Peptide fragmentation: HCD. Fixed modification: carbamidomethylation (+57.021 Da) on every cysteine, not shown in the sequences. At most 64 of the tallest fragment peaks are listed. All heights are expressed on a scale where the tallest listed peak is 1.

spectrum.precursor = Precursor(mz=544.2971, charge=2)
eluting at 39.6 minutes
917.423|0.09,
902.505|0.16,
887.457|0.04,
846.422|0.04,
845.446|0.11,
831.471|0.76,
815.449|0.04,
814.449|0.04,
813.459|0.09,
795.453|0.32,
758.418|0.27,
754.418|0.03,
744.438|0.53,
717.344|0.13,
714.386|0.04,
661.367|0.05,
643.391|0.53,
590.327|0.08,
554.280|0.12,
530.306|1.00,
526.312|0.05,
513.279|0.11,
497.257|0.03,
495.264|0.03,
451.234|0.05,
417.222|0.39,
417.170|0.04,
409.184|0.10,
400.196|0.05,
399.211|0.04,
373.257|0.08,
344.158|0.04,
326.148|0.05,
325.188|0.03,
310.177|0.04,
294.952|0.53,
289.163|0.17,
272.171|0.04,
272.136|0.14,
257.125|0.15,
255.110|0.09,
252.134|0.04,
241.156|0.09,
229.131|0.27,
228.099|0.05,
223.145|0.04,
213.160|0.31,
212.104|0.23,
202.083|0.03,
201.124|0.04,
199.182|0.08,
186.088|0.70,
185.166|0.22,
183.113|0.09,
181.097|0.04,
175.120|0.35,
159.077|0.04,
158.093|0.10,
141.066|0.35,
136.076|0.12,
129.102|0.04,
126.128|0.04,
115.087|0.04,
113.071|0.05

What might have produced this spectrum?
#1 GGAASTLLQNR	high

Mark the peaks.
141.066 [int(AS-H2O)], 158.093 [a3], 159.077 [int(AS)], 175.120 [y1], 186.088 [b3], 229.131 [a4], 257.125 [b4], 272.136 [y2-NH3], 289.163 [y2], 326.148 [b5-H2O], 344.158 [b5], 399.211 [y3-H2O], 400.196 [y3-NH3], 417.222 [y3], 513.279 [y4-NH3], 530.306 [y4], 643.391 [y5], 744.438 [y6], 813.459 [y7-H2O], 814.449 [y7-NH3], 831.471 [y7], 902.505 [y8]

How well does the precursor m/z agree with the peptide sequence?
Using the theoretical m/z of 544.2964, one obtains an error of +1.4 ppm.